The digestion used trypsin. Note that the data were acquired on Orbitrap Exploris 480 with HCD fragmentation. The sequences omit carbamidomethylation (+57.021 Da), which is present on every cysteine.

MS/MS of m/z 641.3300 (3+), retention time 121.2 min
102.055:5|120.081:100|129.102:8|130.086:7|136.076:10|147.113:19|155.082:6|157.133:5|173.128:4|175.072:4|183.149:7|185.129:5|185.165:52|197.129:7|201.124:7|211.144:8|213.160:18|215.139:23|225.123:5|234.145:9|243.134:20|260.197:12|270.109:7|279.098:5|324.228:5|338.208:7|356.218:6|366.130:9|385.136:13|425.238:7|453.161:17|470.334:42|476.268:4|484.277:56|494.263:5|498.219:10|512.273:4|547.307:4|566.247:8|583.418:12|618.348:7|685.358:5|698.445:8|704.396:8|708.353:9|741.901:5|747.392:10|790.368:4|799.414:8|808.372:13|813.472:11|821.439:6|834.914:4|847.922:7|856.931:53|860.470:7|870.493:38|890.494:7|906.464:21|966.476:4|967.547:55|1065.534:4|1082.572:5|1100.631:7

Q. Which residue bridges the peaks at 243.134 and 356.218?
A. A gap of 113.084 fits leucine or isoleucine (L/I), residue mass 113.084.

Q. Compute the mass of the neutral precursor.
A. 1920.968 Da. Working: subtract the proton mass 1.00728 from the m/z, then multiply by 3.

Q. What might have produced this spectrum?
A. ELLSSYDFPGDDIPIIK
How sure: 0.99
Alternatives: none

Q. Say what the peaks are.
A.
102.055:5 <a1>|120.081:100 <imm F>|129.102:8 <y1-H2O>|130.086:7 <y1-NH3>|136.076:10 <imm Y>|147.113:19 <y1>|155.082:6 <internal PG>|157.133:5 <unassigned>|173.128:4 <internal LS-CO>|175.072:4 <internal SS>|183.149:7 <internal IP-CO>|185.129:5 <unassigned>|185.165:52 <unassigned>|197.129:7 <unassigned>|201.124:7 <internal LS>|211.144:8 <internal IP>|213.160:18 <unassigned>|215.139:23 <a2>|225.123:5 <b2-H2O>|234.145:9 <unassigned>|243.134:20 <b2>|260.197:12 <y2>|270.109:7 <internal PGD>|279.098:5 <internal YD>|324.228:5 <internal IPI>|338.208:7 <b3-H2O>|356.218:6 <b3>|366.130:9 <internal SYD>|385.136:13 <internal PGDD>|425.238:7 <b4-H2O>|453.161:17 <internal SSYD>|470.334:42 <y4>|476.268:4 <unassigned>|484.277:56 <y9++>|494.263:5 <unassigned>|498.219:10 <internal PGDDI>|512.273:4 <b5-H2O>|547.307:4 <unassigned>|566.247:8 <unassigned>|583.418:12 <y5>|618.348:7 <unassigned>|685.358:5 <unassigned>|698.445:8 <y6>|704.396:8 <unassigned>|708.353:9 <unassigned>|741.901:5 <unassigned>|747.392:10 <unassigned>|790.368:4 <b7-H2O>|799.414:8 <unassigned>|808.372:13 <b7>|813.472:11 <y7>|821.439:6 <unassigned>|834.914:4 <unassigned>|847.922:7 <unassigned>|856.931:53 <unassigned>|860.470:7 <unassigned>|870.493:38 <y8>|890.494:7 <unassigned>|906.464:21 <unassigned>|966.476:4 <unassigned>|967.547:55 <y9>|1065.534:4 <unassigned>|1082.572:5 <unassigned>|1100.631:7 <unassigned>

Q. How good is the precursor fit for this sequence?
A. Calc. m/z 641.3313, error -2.0 ppm.

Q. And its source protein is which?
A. Elongation factor Tu (tuf1, Q1MIE3, Rhizobium johnstonii), residues 151 to 167.

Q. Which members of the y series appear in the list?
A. y1, y2, y4, y5, y6, y7, y8 and y9.

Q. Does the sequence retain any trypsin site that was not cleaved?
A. No site was missed.